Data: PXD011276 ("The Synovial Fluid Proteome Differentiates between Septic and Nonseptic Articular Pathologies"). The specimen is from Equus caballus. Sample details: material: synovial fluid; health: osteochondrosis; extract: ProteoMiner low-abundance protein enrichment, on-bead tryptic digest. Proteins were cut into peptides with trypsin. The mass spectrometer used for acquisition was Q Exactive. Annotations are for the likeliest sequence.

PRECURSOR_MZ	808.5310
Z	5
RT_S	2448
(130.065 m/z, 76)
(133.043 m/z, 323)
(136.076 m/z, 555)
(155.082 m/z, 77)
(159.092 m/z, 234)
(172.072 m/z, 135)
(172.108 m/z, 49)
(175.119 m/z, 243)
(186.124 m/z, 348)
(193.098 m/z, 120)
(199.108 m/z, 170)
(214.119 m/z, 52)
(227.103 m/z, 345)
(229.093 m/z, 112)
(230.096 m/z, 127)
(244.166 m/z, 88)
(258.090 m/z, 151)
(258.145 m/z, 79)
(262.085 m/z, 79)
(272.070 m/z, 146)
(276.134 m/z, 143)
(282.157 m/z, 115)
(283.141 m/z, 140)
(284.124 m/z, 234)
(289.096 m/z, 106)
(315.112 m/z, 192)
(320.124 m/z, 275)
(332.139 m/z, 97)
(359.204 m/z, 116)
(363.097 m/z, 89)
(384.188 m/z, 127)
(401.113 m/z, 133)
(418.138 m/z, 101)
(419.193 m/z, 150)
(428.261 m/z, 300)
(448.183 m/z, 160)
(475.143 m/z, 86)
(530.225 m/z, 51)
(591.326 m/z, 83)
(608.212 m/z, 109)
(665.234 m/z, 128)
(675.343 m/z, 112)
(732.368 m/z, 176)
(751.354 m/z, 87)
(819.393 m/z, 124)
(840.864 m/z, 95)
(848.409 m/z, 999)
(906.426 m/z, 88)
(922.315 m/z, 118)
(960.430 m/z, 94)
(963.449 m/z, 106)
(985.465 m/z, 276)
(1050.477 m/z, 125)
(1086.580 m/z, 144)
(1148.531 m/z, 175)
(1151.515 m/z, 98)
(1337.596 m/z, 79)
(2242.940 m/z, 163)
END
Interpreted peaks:
175.119 y1
428.261 y4
591.326 y5
751.354 y6
848.409 y7
985.465 y8
1148.531 y9
840.864 y13++
2242.940 y18
320.124 b3
448.183 b4
608.212 b5
665.234 b6
922.315 b8
229.093 internal GNG
258.145 internal GVT
284.124 internal PEG
315.112 internal C[+57.0215]GP
363.097 internal C[+57.0215]SD
475.143 internal C[+57.0215]GPC[+57.0215]
133.043 imm. C(cam)
136.076 imm. Y
Leading candidate: DGFQC[+57.0215]GPC[+57.0215]PEGYTGNGVTC[+57.0215]SDVDEC[+57.0215]KYHPC[+57.0215]YPGVR (90%)
PTMs: carbamidomethylation on C5, carbamidomethylation on C8, carbamidomethylation on C19, carbamidomethylation on C25 and carbamidomethylation on C30
Precursor error: +0.4 ppm
Backbone bonds with an ion: 14 of 34
Source protein: Thrombospondin-4 (THBS4, F7E0P3)
Protein positions: 306-340
Measured neutral mass: 4037.619 Da
Residues the ladder does not order: D1-F3, P7-C8, P9-V17, T18-V22, D23-K26, P32-V34